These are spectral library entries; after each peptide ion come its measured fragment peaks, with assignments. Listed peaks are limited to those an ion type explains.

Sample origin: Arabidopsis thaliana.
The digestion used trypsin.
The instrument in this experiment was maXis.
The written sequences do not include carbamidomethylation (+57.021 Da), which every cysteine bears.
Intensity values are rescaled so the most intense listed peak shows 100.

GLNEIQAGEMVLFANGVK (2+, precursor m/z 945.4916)
339.166 19 internal-LNE-H2O
357.176 26 internal-LNE
386.200 14 a4
414.198 100 b4
417.245 14 y4
485.231 25 internal-NEIQ
499.283 24 a5
510.253 13 b5-NH3
527.282 60 b5
627.342 20 a6
635.355 25 y6
655.338 21 b6
698.382 15 a7
709.353 26 b7-NH3
726.376 63 b7
1043.480 21 b10
1164.603 35 y11
1235.638 17 y12
1236.631 23 y12 M+1
1363.696 33 y13
1402.715 13 b13
1605.813 15 y15
Assignment confidence: very strong, 99%